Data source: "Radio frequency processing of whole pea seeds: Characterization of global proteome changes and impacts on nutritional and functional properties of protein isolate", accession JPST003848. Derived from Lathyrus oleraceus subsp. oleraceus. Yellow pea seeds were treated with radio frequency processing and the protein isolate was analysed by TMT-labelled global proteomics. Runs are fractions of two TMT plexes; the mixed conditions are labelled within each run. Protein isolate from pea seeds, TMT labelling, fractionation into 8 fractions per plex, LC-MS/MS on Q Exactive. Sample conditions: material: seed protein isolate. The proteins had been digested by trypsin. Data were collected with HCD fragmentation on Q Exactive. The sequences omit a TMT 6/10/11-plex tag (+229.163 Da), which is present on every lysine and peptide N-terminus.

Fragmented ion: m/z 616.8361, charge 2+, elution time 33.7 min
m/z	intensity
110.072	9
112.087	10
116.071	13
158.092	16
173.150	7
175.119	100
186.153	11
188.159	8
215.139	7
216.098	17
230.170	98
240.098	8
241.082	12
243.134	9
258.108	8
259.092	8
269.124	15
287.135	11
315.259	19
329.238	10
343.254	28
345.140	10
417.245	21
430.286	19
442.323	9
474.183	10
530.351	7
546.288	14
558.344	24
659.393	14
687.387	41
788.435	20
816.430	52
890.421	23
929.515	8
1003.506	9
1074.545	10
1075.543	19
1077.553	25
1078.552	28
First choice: LSQEEIER - likely, 80% or LSQEELER - unlikely, 20%
Leucine and isoleucine cannot be told apart here.
Precursor neutral mass: 1231.658 Da
Peaks accounted for, taking the likeliest candidate: {"y1": 175.119, "intact tag": 230.170, "b5": 816.430, "b4": 687.387, "b1": 343.254, "b3": 558.344, "y7": 890.421, "y3": 417.245, "a5": 788.435, "a1": 315.259, "b2": 430.286, "SQ internal": 216.098, "y1-NH3": 158.092, "y4": 546.288, "a4": 659.393, "EE-H2O internal": 241.082, "y2-NH3": 287.135, "SQEE internal": 474.183, "SQE internal": 345.140, "R-NH3 immonium": 112.087, "EI internal": 243.134, "EE internal": 259.092, "QE-H2O internal": 240.098, "QE internal": 258.108, "b6": 929.515, "EI-CO internal": 215.139, "a3": 530.351}